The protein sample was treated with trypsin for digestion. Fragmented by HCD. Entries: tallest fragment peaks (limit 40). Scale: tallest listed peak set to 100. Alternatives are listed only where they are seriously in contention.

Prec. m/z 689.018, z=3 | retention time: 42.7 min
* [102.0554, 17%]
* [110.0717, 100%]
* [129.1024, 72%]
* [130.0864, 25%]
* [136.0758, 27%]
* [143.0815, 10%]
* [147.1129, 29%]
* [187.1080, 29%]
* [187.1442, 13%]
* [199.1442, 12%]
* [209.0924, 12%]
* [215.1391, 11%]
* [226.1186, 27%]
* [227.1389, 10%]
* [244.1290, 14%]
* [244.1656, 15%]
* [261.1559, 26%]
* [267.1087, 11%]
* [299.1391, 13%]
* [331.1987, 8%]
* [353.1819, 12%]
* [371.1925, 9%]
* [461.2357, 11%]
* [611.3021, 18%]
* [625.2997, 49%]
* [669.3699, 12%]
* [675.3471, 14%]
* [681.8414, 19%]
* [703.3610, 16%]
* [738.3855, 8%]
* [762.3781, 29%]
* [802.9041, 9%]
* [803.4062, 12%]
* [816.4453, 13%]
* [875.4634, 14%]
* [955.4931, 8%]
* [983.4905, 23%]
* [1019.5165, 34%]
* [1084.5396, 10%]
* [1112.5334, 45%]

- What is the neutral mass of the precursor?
  2064.032 Da = 3 × (m/z − 1.00728).

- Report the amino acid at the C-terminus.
  Lysine [K].

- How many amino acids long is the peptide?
  Residue count: 18.

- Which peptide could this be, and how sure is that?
  LGLRNDNAEEHLLEAENK
Conf.: 0.99

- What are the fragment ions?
  102.0554 Imm-E | 110.0717 Imm-H | 129.1024 y1-H2O | 130.0864 y1-NH3 | 147.1129 y1 | 244.1290 y2-NH3 | 261.1559 y2 | 267.1087 internal-EH | 461.2357 y4 | 625.2997 b11²⁺ | 669.3699 b6 | 681.8414 b12²⁺ | 703.3610 y6 | 738.3855 b13²⁺ | 802.9041 b14²⁺ | 803.4062 b14²⁺ iso1 | 816.4453 y7 | 955.4931 a9 | 983.4905 b9 | 1084.5396 a10 | 1112.5334 b10

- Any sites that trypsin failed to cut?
  missed=1; after R4.

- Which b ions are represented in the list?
  b6, b9, b10, b11, b12, b13 and b14.

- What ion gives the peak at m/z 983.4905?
  Ion b9 is the peak at m/z 983.4905: the first 9 residues (LGLRNDNAE), charge 1+.

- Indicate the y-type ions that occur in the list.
  y1, y2, y4, y6 and y7.